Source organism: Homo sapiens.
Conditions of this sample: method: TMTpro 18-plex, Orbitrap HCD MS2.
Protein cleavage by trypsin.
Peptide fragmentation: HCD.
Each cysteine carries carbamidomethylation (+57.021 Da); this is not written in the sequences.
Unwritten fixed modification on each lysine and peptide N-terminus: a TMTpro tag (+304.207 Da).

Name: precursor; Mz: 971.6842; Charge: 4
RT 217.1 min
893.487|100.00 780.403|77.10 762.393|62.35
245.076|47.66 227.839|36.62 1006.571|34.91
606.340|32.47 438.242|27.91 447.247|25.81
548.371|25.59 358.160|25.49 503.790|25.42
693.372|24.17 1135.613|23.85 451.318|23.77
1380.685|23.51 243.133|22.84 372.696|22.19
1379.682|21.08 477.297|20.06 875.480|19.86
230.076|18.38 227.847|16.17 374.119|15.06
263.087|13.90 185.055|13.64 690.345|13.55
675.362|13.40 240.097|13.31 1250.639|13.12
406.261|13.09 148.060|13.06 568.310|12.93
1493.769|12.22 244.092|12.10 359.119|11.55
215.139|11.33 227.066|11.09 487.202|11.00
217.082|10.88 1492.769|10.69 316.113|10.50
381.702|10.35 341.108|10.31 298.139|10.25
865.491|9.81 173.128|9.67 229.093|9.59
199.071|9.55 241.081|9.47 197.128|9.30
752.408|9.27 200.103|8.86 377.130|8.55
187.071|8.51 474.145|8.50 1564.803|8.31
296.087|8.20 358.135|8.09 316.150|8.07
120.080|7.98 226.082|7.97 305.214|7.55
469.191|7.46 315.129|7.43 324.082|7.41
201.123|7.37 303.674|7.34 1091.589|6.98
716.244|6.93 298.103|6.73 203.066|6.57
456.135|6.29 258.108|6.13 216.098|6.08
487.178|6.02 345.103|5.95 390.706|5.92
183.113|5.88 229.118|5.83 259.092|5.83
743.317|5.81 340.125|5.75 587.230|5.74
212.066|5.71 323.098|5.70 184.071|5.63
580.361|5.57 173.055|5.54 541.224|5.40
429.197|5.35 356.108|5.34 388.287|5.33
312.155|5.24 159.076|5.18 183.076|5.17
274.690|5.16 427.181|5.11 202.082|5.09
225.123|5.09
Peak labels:
148.060: y1 +E
263.087: y2 +D
377.130: y3 +N
406.261: b1 +T
477.297: b2 +A
606.340: b3 +E
693.372: b4 +S
780.403: b5 +S
893.487: b6 +L
1006.571: b7 +L
1135.613: b8 +E
1250.639: b9 +D
1379.682: b10 +E
1492.769: b11 +I
245.076: y2-H2O
359.119: y3-H2O
716.244: y6-H2O
675.362: b4-H2O
762.393: b5-H2O
875.480: b6-H2O
752.408: a5
865.491: a6
159.076: internal-GE-CO
173.055: internal-DG
173.128: internal-SL-CO
183.113: internal-SL-H2O
185.055: internal-DS-H2O
187.071: internal-GE
199.071: internal-ES-H2O
200.103: internal-AQ
201.123: internal-SL
202.082: internal-ND-CO
203.066: internal-DS
215.139: internal-LE-CO
216.098: internal-EN-CO
217.082: internal-ES
225.123: internal-LE-H2O
226.082: internal-EN-H2O
229.093: internal-NN
229.118: internal-LD
230.076: internal-ND
241.081: internal-EE-H2O
243.133: internal-LE
244.092: internal-EN
259.092: internal-EE
298.103: internal-GEE-H2O
298.139: internal-LDS-H2O
315.129: internal-QGE
316.113: internal-GEE
316.150: internal-LDS
340.125: internal-ENN-H2O
345.103: internal-DGGD
356.108: internal-EDE-H2O
358.135: internal-ENN
358.160: internal-LED
374.119: internal-EDE
429.197: internal-DEIA
487.178: internal-ENNE
487.202: internal-LEDE
305.214: intact tag
1380.685: b10+i
1493.769: b11+i
Putative peptide: TAESSLLEDEIAQGEELDSLDGGDEIENNENDE (prob. 90%)
Mods: only the fixed ones | Elemental formula: C151[13C]7H248N38[15N]2O73 | Mass error: -0.6 ppm | Protein's organism: Homo sapiens | Order not shown by the fragments: A12-E30